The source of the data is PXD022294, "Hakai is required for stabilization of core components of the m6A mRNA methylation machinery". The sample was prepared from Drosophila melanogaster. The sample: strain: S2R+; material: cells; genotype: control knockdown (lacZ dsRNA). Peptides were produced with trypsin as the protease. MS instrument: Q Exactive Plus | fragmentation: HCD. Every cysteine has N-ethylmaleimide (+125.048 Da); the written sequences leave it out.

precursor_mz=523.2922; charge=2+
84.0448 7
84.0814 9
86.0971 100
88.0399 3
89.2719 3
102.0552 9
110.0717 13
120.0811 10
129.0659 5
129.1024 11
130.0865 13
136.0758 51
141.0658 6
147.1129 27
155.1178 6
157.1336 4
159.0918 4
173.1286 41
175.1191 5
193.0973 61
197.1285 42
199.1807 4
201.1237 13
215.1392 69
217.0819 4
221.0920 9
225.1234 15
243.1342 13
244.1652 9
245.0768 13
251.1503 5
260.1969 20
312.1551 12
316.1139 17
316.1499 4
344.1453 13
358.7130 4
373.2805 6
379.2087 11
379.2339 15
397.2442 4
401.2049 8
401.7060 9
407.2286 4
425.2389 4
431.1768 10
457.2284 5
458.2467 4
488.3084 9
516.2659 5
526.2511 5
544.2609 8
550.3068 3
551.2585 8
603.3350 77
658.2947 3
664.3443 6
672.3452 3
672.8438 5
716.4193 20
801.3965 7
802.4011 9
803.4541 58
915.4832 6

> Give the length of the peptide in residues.
Length: 9 residues.

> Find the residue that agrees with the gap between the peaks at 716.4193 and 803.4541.
Peak-to-peak difference 87.0348; matches serine (S), residue mass 87.0320.

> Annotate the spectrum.
y1 +K at 147.11, y2 +I at 260.20, y3 +I at 373.28, y4 +D at 488.31, y5 +D at 603.34, y6 +I at 716.42, y6++ at 358.71, y7 +S at 803.45, b2 +EL at 243.13, y1-H2O at 129.10, y1-NH3 at 130.09, b2-H2O at 225.12, b3-H2O at 312.16, b4-H2O at 425.24, a1 at 102.06, a2 at 215.14, int LS-CO at 173.13, int LS at 201.12, int SID at 316.15, int IDD at 344.15, int SIDD at 431.18, int IDDI at 457.23, imm. E-H2O at 84.04, imm. K-NH3 at 84.08, imm. L/I at 86.10, imm. D at 88.04

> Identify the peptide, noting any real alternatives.
ELSIDDIIK - 99%

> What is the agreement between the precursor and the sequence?
The computed m/z is 523.2924; the error is therefore -0.4 ppm.

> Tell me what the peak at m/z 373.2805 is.
The signal at m/z 373.2805 is annotated y3: the last 3 residues (IIK), charge 1+.

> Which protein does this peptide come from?
Protein unc-13 homolog 4B (stac, Q9VBY8), residues 798 to 806.

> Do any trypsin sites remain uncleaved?
No, none.